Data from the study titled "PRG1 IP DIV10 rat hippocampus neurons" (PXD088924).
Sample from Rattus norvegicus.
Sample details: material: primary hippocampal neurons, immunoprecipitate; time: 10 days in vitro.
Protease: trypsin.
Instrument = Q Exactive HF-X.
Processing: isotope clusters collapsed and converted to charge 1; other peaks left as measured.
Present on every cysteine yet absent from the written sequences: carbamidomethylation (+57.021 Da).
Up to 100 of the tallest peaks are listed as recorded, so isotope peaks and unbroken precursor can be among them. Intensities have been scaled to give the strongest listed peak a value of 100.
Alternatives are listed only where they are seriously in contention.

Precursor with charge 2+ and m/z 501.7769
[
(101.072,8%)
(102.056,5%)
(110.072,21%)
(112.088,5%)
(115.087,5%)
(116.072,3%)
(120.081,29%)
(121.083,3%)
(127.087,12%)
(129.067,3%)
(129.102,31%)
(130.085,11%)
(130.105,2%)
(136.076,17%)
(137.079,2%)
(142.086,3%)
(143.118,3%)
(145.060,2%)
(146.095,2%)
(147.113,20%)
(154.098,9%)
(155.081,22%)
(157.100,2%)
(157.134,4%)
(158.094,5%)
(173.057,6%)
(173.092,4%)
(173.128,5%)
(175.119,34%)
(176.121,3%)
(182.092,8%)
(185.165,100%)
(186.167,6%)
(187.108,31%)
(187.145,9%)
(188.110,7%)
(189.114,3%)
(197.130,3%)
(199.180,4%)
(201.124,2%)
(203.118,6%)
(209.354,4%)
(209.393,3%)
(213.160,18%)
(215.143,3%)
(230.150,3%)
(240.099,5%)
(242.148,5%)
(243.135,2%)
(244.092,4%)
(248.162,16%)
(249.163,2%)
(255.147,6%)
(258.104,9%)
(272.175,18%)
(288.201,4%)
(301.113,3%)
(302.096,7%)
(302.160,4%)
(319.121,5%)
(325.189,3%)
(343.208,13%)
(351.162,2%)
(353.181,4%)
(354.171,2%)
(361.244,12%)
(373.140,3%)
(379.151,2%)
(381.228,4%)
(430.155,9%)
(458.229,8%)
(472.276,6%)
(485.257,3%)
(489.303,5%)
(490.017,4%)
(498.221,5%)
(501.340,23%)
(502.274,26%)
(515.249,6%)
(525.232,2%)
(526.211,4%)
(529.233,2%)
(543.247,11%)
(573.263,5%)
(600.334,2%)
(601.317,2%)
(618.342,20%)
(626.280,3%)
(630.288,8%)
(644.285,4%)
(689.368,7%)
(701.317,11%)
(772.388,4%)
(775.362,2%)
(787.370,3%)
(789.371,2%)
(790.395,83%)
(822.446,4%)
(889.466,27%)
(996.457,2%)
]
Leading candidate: IVGDEQLTK (99%)
Modifications: none; Formula: C43H75N11O16; Calculated monoisotopic mass: 1001.5393 Da; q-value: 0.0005; Protein match: Ataxin-10 (Atxn10, Q9ER24); Residues: 254-262; Taxon: Rattus norvegicus; Observed mass: 1001.539 Da
Peak identities: 147.113 [y1], 248.162 [y2], 361.244 [y3], 489.303 [y4], 618.342 [y5], 790.395 [y7], 889.466 [y8], 213.160 [b2], 129.102 [y1-H2O], 130.085 [y1-NH3], 230.150 [y2-H2O], 472.276 [y4-NH3], 600.334 [y5-H2O], 601.317 [y5-NH3], 772.388 [y7-H2O], 185.165 [a2], 430.155 [int GDEQ], 101.072 [imm. Q], 102.056 [imm. E], 130.105 [y1-H2O M+1], 186.167 [a2 M+1], 249.163 [y2 M+1]